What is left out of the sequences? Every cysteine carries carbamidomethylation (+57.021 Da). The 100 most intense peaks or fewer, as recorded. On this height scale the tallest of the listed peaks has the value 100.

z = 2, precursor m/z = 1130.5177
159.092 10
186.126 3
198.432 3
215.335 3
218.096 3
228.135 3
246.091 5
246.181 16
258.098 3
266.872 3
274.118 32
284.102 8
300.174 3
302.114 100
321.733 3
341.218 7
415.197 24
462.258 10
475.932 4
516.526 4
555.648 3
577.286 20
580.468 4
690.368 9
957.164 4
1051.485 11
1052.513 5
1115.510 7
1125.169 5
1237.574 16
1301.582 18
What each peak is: y2 = 246.181, y4 = 462.258, y5 = 577.286, y6 = 690.368, y9 = 1115.510, y10 = 1301.582, b2 = 302.114, b3 = 415.197, y10-CH4SO = 1237.574, b2-H2O = 284.102, a2 = 274.118, NM-CO internal = 218.096, LN internal = 228.135, NM internal = 246.091, WL internal = 300.174, LLN internal = 341.218, immonium W = 159.092
What it could be:
- DWLLNMSVWYM(ox)DIDTDVK [fairly high]
Mods: oxidation on M11
Calculated mass: 2259.0228 Da
Mass error: -0.9 ppm
Share of listed intensity explained: 84%
Bond coverage: 8 of 17
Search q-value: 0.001
Measured neutral mass: 2259.021 Da

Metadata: Protein digestion was performed with trypsin.